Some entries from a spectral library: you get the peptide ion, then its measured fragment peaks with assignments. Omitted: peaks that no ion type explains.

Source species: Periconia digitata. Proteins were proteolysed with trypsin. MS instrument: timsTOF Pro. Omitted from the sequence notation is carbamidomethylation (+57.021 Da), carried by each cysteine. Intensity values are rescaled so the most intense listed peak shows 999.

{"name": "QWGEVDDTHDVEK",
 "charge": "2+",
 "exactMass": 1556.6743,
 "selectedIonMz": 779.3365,
 "mz": [483.197, 490.253, 627.306, 715.311, 728.358, 770.335, 813.314, 843.378, 958.409, 1057.475, 1165.454, 1226.514, 1243.539, 1264.515, 1393.547, 1557.669],
 "y": [26, 15, 12, 30, 39, 191, 20, 26, 80, 20, 17, 10, 101, 20, 12, 999],
 "ion": ["b(4)-H2O", "y(4)", "y(5)", "b(6)", "y(6)", "prec-H2O 2+", "b(7)-NH3", "y(7)", "y(8)", "y(9)", "b(10)-H2O", "y(11)-NH3", "y(11)", "b(11)-H2O", "b(12)-H2O", "prec"]}
Assignment confidence: 0.99